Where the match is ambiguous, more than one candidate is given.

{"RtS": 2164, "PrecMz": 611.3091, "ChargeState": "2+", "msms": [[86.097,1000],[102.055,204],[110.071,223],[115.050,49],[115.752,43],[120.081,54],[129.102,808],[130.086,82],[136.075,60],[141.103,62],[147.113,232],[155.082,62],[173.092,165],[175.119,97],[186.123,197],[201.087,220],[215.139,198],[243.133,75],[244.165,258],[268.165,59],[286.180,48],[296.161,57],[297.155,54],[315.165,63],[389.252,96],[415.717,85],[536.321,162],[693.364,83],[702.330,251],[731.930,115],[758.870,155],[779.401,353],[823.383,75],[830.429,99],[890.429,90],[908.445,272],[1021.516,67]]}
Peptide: EALENEFK[GG]K (0.99)
Molecular formula: C53H84N14O19
Calculated mass: 1220.6037 Da
Error: -0.1 ppm
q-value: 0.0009
Protein match: Glutathione S-transferase omega-1 (Gsto1, O09131)
Residues: 144-152
Residues whose order the peaks leave open: E1-A2, N5-E6
What each peak is: 147.113 y1; 389.252 y2; 536.321 y3; 779.401 y5; 908.445 y6; 1021.516 y7; 201.087 b2; 129.102 y1-18; 130.086 y1-17; 890.429 y6-18; 296.161 b3-18; 102.055 a1; 173.092 a2; 286.180 a3; 215.139 internal-LE-28; 243.133 internal-LE; 86.097 imm L/I; 120.081 imm F

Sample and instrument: The sample was sourced from Mus musculus. The sample: material: macrophages; treatment: vehicle (PBS); extract: K-ε-GG ubiquitin remnant peptide enrichment. Proteins were subjected to digestion with trypsin. Spectra were acquired by HCD fragmentation; the instrument was Q Exactive.